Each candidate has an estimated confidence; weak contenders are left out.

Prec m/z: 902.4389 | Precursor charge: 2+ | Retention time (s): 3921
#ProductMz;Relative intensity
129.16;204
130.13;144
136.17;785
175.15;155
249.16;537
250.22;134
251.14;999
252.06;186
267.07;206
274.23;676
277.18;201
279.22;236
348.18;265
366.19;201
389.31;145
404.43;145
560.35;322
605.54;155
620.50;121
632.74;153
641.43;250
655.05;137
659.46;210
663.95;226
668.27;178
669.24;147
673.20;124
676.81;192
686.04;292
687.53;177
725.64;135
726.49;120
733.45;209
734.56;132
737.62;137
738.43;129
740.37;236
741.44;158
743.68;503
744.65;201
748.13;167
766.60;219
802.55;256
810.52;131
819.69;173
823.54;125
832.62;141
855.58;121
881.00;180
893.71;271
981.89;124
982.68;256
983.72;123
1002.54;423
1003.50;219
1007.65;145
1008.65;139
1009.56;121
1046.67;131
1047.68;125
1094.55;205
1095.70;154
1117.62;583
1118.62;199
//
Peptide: GKSGPLFN(deam)FDVHDDVR
Posterior probability: 0.98
Elemental formula: C80H118N22O26
Backbone bonds with an ion: 9 of 15
Organism: Homo sapiens
Neutral mass: 1802.863 Da
Order not fixed by the main ion series: G1-S3, G4-F7, H12-D13
Fragment assignments: 175.15 is y1+; 274.23 is y2+; 389.31 is y3+; 641.43 is y5+; 659.46 is a7+; 687.53 is b7+; 740.37 is y6+; 766.60 is y13++; 802.55 is b8+; 855.58 is y7+; 893.71 is parent-H2O++; 1002.54 is y8+; 1003.50 is y8+ iso1; 1046.67 is b10-H2O+; 1117.62 is y9+; 1118.62 is y9+ iso1

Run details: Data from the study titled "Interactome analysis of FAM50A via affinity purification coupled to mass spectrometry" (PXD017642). The sample derives from Homo sapiens. Recorded for this sample: strain: HEK-293T/17; material: cells, whole-cell extract; extract: streptavidin affinity purification, on-bead tryptic digest. The peptides come from proteins digested with trypsin. Instrument and fragmentation method: Orbitrap Fusion, HCD. Fragment m/z values are accurate only to about 0.5.